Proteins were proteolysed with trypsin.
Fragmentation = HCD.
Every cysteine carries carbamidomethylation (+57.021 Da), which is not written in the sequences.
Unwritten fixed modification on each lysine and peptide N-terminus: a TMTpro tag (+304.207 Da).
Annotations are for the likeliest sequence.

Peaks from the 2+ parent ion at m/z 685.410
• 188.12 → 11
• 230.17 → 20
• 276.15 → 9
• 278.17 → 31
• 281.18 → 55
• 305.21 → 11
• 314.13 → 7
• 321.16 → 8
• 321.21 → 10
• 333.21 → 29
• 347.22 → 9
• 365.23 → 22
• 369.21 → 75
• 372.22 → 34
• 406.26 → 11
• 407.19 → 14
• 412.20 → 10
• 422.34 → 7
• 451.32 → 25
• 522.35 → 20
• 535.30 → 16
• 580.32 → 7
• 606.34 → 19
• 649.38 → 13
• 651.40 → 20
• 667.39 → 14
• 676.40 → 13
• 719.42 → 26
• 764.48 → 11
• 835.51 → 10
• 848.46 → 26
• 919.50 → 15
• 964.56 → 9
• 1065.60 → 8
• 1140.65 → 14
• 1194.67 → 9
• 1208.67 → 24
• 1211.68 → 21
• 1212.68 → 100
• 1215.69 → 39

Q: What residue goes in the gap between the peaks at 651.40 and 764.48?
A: Measured gap 113.08 versus residue mass 113.08: a match to leucine or isoleucine (L/I).

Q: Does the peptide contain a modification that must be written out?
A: No modification to report.

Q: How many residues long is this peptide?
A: 7 residues in total.

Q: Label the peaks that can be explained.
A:
ion	m/z
whole tag	305.21
b1	406.26
y1	451.32
y2	522.35
b2	535.30
b3	606.34
y3	651.40
prec-H2O^2	676.40
b4	719.42
y4	764.48
y5	835.51
b5	848.46
b6	919.50
y6	964.56

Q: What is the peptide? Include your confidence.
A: TEAIEAK - 99%